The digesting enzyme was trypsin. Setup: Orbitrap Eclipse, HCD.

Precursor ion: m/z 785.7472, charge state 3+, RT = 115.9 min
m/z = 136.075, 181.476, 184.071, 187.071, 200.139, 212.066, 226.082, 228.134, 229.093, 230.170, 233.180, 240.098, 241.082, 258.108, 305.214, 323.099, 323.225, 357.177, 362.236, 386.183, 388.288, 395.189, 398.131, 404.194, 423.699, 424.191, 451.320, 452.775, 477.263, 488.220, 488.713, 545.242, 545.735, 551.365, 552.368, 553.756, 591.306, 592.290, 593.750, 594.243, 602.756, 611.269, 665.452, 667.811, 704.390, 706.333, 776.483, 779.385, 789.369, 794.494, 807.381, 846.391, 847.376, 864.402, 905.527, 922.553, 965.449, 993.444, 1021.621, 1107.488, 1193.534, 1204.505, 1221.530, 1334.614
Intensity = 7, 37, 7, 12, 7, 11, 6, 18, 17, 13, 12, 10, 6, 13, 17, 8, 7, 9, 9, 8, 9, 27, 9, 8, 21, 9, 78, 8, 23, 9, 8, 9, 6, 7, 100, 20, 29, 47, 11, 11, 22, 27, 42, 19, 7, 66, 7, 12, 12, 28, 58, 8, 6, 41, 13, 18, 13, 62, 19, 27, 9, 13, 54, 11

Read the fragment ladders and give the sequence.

The precursor at m/z 785.7472, charge 3+, has a neutral mass of 2354.220 Da.

With water plus a proton (19.018) as the starting point, the y ladder from the C-terminus reads:
y1 451.320: +432.302 = K(+304.21)
y2 552.368: +101.048 = T
y3 665.452: +113.084 = L/I
y4 794.494: +129.042 = E
y5 922.553: +128.059 = Q
y6 1021.621: +99.068 = V
The gap from the last y ion to the whole peptide (MH+) is 1333.61, which corresponds to a gap, not read here

b ladder, read from the N-terminal end, beginning with a proton (1.007):
b1 362.236: +361.229 = G with the terminal +304.21
b2 477.263: +115.027 = D
b3 592.290: +115.027 = D
b4 706.333: +114.043 = N
b5 807.381: +101.048 = T
b6 864.402: +57.021 = G
b7 993.444: +129.042 = E
b8 1107.488: +114.044 = N
b9 1221.530: +114.042 = N
b10 1334.614: +113.084 = L/I

The matched peptide is (+304.21)-GDDNTGENNIVQELTK(+304.21), calculated mass 2354.221 Da. The masses do not tell L from I, so that choice is not read from the ladders.

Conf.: 99%
Peak identities:
187.071,int(GE)
200.139,int(NI-28)
228.134,int(NI)
229.093,int(NN)
240.098,int(QE-18)
258.108,int(QE)
305.214,intact tag
357.177,int(VQE)
362.236,b1
451.320,y1
452.775,y5-18^2
477.263,b2
552.368,y2
592.290,b3
665.452,y3
706.333,b4
776.483,y4-18
779.385,a5
789.369,b5-18
794.494,y4
807.381,b5
846.391,b6-18
847.376,b6-17
864.402,b6
905.527,y5-17
922.553,y5
965.449,a7
993.444,b7
1021.621,y6
1107.488,b8
1193.534,a9
1204.505,b9-17
1221.530,b9
1334.614,b10